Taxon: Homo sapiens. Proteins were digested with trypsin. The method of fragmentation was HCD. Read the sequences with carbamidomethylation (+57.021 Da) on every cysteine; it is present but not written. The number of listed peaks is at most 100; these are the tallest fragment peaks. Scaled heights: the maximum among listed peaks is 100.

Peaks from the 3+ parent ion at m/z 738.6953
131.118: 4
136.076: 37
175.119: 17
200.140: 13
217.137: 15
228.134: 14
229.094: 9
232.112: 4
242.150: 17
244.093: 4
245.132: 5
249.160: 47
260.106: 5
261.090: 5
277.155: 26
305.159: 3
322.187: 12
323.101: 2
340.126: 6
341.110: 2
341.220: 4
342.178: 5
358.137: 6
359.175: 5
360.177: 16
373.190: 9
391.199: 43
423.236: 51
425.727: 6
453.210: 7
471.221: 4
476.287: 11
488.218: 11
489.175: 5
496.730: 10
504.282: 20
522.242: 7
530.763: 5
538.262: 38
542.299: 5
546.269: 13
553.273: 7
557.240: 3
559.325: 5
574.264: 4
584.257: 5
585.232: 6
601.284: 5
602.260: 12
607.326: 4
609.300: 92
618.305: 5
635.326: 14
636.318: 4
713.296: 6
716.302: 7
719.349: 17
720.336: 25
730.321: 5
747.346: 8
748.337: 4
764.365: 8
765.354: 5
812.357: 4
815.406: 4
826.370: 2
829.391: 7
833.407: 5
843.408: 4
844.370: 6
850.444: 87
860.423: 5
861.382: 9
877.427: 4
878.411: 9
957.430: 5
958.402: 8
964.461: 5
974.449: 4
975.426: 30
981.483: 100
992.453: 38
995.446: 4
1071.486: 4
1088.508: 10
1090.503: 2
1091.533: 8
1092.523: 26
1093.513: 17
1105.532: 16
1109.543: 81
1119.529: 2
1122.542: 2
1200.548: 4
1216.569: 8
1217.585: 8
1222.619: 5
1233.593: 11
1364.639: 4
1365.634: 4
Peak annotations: imm(Y) = 136.076; y1 = 175.119; int(LN-CO) = 200.140; int(LM-CO) = 217.137; int(LN) = 228.134; int(NN) = 229.094; int(QM-CO) = 232.112; int(IQ) = 242.150; int(EN) = 244.093; int(LM) = 245.132; a2 = 249.160; int(QM) = 260.106; int(ME) = 261.090; b2 = 277.155; y2 = 322.187; int(ENN-H2O) = 340.126; int(LNL) = 341.220; int(NNI) = 342.178; int(ENN) = 358.137; int(NLM) = 359.175; y6-H2O^2+ = 360.177; b3-H2O = 373.190; b3 = 391.199; y3 = 423.236; y7^2+ = 425.727; int(ENNI) = 471.221; a4 = 476.287; int(NLME) = 488.218; int(MENN) = 489.175; b4 = 504.282; y4 = 538.262; y9-H2O^2+ = 546.269; a5 = 607.326; y5 = 609.300; b5 = 635.326; y6-H2O = 719.349; y6-NH3 = 720.336; b6-NH3 = 747.346; b6 = 764.365; y7 = 850.444; b7-NH3 = 861.382; b7 = 878.411; y8-NH3 = 964.461; b8-H2O = 974.449; b8-NH3 = 975.426; y8 = 981.483; b8 = 992.453; b9-NH3 = 1088.508; y9-H2O = 1091.533; y9-NH3 = 1092.523; b9 = 1105.532; y9 = 1109.543; b10-NH3 = 1216.569; y10 = 1222.619; b10 = 1233.593; b11 = 1364.639; b11 13C = 1365.634
Call: YLNLMENNIQMIQADTFR (confidence 0.99)
Mods: none
Formula: C96H152N26O30S2
Backbone bonds with an ion: 15 of 17
From protein: Leucine-rich repeat-containing protein 4 (LRRC4, Q9HBW1)
Organism: Homo sapiens
Neutral mass: 2213.064 Da